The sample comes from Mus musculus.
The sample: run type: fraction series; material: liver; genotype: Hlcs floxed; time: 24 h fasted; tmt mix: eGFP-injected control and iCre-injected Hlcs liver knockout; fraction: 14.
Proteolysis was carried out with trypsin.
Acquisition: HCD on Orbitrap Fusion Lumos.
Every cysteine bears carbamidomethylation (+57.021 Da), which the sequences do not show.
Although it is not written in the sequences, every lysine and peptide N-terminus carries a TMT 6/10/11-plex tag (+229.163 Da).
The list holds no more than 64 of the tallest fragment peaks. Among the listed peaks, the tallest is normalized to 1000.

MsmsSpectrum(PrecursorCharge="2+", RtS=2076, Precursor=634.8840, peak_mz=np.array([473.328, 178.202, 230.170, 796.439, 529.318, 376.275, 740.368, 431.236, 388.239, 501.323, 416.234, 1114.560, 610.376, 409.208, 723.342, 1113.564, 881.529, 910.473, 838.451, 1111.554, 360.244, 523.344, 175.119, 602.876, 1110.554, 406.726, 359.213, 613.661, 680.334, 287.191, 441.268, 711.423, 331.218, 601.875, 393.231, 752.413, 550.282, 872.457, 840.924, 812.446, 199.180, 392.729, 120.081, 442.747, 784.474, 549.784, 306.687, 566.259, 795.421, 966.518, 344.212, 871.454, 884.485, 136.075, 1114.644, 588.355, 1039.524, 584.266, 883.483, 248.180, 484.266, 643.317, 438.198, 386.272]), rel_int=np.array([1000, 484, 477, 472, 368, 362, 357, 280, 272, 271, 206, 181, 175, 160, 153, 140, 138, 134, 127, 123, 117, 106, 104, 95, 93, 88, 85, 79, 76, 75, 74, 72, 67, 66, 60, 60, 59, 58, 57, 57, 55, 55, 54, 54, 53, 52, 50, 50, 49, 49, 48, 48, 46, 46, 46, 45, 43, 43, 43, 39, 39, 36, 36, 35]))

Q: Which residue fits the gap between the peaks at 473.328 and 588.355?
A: The gap equals 115.027 and corresponds to aspartate (D), which has a residue mass of 115.027.

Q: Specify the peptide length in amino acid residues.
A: 8 residues in total.

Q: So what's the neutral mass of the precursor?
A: Multiplying (m/z − 1.00728) by 2 gives a neutral mass of 1267.753 Da.

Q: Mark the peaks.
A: cleaved tag 230.170, b1+ 287.191, y4++ 344.212, a2+ 360.244, y1+ 376.275, b2+ 388.239, int PPVD 409.208, y6++ 441.268, y2+ 473.328, y3+ 588.355, y5+ 784.474, b6+ 796.439, y6+ 881.529

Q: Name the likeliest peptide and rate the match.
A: GTPPVDPK (confident, 99%)

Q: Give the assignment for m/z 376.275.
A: The ion at m/z 376.275 is y1+, corresponding to the last residue (K), charge 1+.